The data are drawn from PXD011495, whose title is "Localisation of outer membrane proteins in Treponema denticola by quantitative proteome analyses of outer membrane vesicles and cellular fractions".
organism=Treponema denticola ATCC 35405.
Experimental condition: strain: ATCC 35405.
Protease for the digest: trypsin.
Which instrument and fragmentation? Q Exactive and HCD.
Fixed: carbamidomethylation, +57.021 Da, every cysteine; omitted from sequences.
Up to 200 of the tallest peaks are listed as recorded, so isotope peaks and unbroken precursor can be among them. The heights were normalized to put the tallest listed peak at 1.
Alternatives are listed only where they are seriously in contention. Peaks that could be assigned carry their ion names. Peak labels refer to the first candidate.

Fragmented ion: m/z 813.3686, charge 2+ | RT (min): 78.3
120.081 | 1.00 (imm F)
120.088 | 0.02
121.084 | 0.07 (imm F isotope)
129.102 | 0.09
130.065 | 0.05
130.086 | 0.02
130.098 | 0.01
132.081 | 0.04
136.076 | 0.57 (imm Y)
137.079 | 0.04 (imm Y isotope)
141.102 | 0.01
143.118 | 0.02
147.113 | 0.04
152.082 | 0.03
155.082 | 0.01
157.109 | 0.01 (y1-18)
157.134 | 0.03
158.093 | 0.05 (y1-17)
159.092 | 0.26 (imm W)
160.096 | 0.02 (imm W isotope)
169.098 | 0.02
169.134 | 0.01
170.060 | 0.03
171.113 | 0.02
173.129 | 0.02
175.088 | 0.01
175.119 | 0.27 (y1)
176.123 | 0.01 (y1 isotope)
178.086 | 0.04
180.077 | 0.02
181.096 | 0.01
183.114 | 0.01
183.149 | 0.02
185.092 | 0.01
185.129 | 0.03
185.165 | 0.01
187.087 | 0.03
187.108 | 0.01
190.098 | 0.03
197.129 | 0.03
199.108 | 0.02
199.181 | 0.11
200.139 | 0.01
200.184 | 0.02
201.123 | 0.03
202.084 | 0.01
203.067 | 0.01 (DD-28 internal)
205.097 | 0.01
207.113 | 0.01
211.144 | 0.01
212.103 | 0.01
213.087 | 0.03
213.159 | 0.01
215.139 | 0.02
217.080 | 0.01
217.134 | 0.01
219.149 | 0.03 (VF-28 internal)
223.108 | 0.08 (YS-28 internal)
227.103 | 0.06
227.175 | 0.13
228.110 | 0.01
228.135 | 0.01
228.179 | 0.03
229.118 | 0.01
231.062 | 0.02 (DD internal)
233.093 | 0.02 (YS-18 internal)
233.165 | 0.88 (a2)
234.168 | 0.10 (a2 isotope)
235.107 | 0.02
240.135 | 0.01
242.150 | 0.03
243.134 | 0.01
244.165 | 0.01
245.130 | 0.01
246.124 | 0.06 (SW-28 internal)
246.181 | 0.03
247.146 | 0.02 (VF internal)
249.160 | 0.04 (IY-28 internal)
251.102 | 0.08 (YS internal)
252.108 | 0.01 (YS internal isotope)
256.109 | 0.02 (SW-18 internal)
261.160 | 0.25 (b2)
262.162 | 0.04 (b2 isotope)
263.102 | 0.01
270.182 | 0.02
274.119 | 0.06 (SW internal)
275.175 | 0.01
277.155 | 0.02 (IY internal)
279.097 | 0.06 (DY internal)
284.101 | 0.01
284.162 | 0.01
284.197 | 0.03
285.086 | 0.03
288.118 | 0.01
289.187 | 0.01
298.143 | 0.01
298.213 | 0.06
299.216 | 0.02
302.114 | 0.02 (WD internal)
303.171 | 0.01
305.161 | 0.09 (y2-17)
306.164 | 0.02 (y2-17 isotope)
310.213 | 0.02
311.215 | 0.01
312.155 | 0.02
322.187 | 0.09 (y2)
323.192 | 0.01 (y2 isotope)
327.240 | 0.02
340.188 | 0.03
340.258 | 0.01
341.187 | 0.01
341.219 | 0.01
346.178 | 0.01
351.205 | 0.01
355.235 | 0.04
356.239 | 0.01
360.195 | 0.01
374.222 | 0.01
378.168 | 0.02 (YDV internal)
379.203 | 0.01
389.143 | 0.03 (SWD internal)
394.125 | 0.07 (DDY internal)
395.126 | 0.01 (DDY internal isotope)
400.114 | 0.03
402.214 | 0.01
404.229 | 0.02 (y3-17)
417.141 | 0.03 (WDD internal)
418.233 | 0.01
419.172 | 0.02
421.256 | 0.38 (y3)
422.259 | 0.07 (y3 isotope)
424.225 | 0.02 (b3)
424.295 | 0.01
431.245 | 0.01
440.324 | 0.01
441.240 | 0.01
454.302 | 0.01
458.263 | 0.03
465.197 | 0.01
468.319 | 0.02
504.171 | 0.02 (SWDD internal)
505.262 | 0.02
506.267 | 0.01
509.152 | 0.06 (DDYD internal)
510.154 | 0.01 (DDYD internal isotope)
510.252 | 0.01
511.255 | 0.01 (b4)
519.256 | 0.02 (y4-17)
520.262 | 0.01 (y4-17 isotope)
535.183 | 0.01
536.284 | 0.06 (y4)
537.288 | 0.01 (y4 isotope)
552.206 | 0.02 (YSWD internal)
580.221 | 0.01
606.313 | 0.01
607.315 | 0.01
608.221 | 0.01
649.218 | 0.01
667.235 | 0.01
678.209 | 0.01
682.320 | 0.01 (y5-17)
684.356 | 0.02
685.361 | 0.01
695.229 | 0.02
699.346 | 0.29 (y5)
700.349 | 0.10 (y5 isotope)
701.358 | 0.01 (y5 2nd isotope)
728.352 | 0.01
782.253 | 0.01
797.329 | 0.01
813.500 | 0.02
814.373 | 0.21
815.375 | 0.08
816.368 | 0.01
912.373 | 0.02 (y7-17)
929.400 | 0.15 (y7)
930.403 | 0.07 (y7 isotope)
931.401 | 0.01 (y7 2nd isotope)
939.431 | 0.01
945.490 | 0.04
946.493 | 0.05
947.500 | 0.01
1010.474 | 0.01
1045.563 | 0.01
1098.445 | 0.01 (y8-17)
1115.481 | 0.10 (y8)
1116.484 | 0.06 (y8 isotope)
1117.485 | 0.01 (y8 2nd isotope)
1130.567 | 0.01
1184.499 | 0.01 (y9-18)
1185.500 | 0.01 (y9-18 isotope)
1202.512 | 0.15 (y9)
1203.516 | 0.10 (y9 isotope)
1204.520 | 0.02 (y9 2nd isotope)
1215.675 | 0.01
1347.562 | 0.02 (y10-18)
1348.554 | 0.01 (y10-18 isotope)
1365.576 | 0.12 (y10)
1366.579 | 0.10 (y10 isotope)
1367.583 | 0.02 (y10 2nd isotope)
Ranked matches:
* FIYSWDDYDVFR - very strong, 99%
Modifications: none
Calculated monoisotopic mass: 1624.7198 Da
Precursor mass error: +1.7 ppm
From protein: Lysine--tRNA ligase (lysS, Q73JY6)
Species: Treponema denticola
Precursor neutral mass: 1624.723 Da
Stretches of unproven order: F1-I2
Likely also present: IIAIGLVPELTSEAAK (2+, m/z 812.98): y1 147.113, b2 227.175, y3 289.187, b3 298.213, y4 418.233, b5 468.319, y5 505.262, y6 606.313, y9 945.490